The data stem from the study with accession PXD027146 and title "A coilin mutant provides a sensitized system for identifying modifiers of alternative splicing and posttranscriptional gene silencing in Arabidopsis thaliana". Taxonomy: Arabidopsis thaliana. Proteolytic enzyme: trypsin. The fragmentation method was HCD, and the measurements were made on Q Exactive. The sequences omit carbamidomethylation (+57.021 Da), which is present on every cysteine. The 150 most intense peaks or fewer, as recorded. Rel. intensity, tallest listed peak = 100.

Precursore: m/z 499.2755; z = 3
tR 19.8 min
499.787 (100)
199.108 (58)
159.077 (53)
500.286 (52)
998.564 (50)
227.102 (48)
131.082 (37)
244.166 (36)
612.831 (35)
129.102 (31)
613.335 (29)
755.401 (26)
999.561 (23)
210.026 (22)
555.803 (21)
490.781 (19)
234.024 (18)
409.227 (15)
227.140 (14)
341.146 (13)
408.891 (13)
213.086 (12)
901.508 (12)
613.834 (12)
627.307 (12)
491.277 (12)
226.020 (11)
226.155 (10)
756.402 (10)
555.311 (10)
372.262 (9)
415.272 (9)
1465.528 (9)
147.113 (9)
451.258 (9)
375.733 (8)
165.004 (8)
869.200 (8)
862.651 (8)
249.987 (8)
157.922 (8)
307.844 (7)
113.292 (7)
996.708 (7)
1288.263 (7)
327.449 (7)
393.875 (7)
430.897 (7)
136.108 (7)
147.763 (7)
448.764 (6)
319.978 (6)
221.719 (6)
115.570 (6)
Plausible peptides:
* SALPEPDQSAKKPK | firm, 99%
Chemical formula: C65H110N18O22
Calculated monoisotopic mass: 1494.8042 Da
Precursor mass error: +0.3 ppm
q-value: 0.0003
Residues the ladder does not order: S1-A2, P4-E5, D7-K11
What each peak is:
199.11	internal PE-CO
159.08	b2
998.56	y9
227.10	internal PE
131.08	a2
244.17	y2
612.83	y11++
129.10	y1-H2O
613.34	y11++ M+1
999.56	y9 M+1
490.78	y9-H2O++
409.23	y11+++ M+1
227.14	y2-NH3
341.15	internal PDQ
408.89	y11+++
213.09	internal PD
901.51	y8
613.83	y11++ M+2
627.31	internal PDQSAK
226.16	y2-H2O
372.26	y3
147.11	y1
451.26	y8++